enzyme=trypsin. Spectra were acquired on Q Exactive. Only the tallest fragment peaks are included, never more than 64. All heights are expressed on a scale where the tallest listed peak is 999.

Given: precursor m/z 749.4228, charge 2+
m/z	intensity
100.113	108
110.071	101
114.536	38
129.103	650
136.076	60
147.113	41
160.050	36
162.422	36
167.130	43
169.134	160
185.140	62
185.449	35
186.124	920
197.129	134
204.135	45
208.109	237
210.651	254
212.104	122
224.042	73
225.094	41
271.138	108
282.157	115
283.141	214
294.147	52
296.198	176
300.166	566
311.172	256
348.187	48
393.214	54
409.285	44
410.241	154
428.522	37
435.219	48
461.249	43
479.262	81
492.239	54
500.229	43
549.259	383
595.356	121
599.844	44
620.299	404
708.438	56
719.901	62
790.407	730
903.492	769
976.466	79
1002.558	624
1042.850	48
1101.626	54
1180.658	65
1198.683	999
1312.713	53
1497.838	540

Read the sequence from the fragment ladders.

Charge 2+ and m/z 749.4228 put the neutral mass of the precursor at 1496.831 Da.

y ladder, read from the C-terminal end, beginning with water plus a proton (19.018):
y1 147.113: +128.095 = K
y2 204.135: +57.022 = G
y4 348.187: +144.052 = a gap (could be G + S, in either order)
y5 435.219: +87.032 = S
y6 492.239: +57.020 = G
y7 549.259: +57.020 = G
y8 620.299: +71.040 = A
y10 790.407: +170.108 = a gap (could be A + V, or G + L/I, in either order)
y11 903.492: +113.085 = L/I
y12 1002.558: +99.066 = V
y13 1101.626: +99.068 = V
y14 1198.683: +97.057 = P
y15 1312.713: +114.030 = N
MH+ - last y ion: 185.13 = a gap (could be G + K, in either order)

In the b series, reading runs from the N-terminus and begins at a proton (1.007):
b2 186.124: +185.117 = a gap (could be G + K, in either order)
b3 300.166: +114.042 = N
b 595.356: +295.190 = a stretch of undetermined residues
b 708.438: +113.082 = L/I

That gives [185.117]NPVVL[170.108]AGGS[144.052]GK; these steps do not settle the rest. L = Leu or Ile.

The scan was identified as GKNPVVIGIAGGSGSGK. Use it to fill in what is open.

- GK: calculated 185.116, observed 185.117
- GI: calculated 170.106, observed 170.108
- GS: calculated 144.053, observed 144.052
Its calculated mass is 1496.831 Da, and the precursor gives 1496.831.

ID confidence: near certain, 99%
Peak assignments: y_1 at 147.113 | y_2 at 204.135 | y_4 at 348.187 | y_5 at 435.219 | y_6 at 492.239 | y_7 at 549.259 | y_8 at 620.299 | y_10 at 790.407 | y_11 at 903.492 | y_12 at 1002.558 | y_13 at 1101.626 | y_14 at 1198.683 | y_14²⁺ at 599.844 | y_15 at 1312.713 | b_2 at 186.124 | b_3 at 300.166 | b_6 at 595.356 | b_7 at 708.438 | y_1-H2O at 129.103 | y_14-H2O at 1180.658 | b_3-H2O at 282.157 | b_3-NH3 at 283.141 | b_5-NH3 at 479.262 | p at 1497.838 | int(PV-CO) at 169.134 | int(PV) at 197.129 | int(NP) at 212.104 | int(PVV) at 296.198 | int(NPV) at 311.172 | int(NPVV) at 410.241